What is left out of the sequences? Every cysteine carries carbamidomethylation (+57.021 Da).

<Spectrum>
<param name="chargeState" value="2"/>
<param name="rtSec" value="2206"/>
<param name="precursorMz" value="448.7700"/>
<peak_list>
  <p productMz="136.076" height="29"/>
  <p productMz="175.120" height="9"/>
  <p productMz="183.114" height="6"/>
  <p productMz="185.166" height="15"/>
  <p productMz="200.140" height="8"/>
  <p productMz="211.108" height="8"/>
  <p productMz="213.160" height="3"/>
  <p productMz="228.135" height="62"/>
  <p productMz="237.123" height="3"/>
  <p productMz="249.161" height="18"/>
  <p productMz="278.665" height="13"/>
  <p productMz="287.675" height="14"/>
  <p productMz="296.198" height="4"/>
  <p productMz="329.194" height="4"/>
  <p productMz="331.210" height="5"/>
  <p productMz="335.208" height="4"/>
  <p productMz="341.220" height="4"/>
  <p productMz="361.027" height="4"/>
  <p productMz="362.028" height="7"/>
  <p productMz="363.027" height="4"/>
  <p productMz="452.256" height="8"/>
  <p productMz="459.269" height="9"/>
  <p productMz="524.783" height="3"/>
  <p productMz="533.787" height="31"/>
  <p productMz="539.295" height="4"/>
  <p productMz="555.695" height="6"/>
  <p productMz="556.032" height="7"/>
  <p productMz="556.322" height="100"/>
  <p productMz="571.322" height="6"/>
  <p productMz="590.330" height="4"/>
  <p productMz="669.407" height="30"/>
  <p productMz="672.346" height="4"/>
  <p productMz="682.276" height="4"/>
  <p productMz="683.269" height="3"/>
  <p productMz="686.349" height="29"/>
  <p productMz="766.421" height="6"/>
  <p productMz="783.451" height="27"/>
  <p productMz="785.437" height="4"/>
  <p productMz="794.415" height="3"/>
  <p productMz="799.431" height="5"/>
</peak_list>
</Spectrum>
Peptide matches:
#1 INLPQGVR (prob. 0.99)
Modified residues: none
Monoisotopic mass: 895.5240 Da
Error: +1.7 ppm
Intensity explained: 56%
Protein's organism: Homo sapiens
Ion assignments:
y1: 175.12
a2: 200.14
b2-17: 211.11
b2: 228.14
y5^2: 278.67
y3: 331.21
y6^2: 335.21
b3: 341.22
y4: 459.27
y5-17: 539.30
y5: 556.32
y6: 669.41
y7-17: 766.42
y7: 783.45

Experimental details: Source organism: Homo sapiens. For these spectra the fragmentation method was HCD.